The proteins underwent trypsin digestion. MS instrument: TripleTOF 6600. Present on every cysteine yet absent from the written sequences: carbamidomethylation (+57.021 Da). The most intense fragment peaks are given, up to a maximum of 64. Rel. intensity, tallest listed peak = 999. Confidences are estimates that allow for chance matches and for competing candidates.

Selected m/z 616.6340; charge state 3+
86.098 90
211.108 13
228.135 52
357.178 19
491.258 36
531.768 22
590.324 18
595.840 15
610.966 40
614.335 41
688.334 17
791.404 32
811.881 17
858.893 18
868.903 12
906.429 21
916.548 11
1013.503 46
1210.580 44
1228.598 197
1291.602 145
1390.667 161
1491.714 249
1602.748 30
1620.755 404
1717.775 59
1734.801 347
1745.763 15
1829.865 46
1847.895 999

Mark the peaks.
  1847.895 p
  1620.755 y15
  1734.801 y16
  1491.714 y14
  1390.667 y13
  1291.602 y12
  86.098 immonium L/I
  1717.775 y16-NH3
  228.135 b2
  491.258 y4
  791.404 y8
  1602.748 y15-H2O
  531.768 y10 2+
  906.429 y9
  357.178 b3
  590.324 y5
  858.893 y16-H2O 2+
  211.108 b2-NH3

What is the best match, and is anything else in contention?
{"INETVNDRDGGSVTNTR": 0.99}

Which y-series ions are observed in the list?
y4, y5, y8, y9, y10, y12, y13, y14, y15 and y16.

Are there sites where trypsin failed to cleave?
1 altogether: after R8.

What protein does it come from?
DNA-directed RNA polymerase subunit beta' (rpoC, C3K2Y2), residues 552 to 568.

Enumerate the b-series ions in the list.
b2 and b3.